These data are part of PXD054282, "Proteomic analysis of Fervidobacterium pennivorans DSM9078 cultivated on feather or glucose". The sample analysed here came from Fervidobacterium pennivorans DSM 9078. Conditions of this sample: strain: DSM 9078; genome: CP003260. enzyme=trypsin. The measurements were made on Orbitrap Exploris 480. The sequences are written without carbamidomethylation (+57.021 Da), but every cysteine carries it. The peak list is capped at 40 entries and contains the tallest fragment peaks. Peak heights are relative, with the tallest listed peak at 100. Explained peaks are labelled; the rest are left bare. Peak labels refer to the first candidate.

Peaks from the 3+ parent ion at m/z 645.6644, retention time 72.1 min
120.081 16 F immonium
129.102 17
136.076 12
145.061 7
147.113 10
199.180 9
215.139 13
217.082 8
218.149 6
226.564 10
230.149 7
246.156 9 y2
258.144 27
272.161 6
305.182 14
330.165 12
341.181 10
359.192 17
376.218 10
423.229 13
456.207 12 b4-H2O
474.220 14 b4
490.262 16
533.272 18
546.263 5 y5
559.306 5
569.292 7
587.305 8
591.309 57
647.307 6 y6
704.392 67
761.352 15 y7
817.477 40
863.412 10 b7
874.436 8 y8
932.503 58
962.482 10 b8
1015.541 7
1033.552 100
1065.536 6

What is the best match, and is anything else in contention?
SKEEELFVVLNTANDAR
Est. probability: 0.90
Close rivals: SKEELEFVVLNTANDAR 0.05
The order of two neighbouring residues is in doubt.
Further peaks fit a co-eluting peptide: SGITDLLTNASAK, 2+, precursor 645.85. Ions: b2 145.061 | y1 147.113 | y2 218.149 | b3 258.144 | y3 305.182 | b4 359.192 | y4 376.218 | y5 490.262 | b6 587.305 | y6 591.309 | y7 704.392 | y8 817.477 | y9 932.503 | y10 1033.552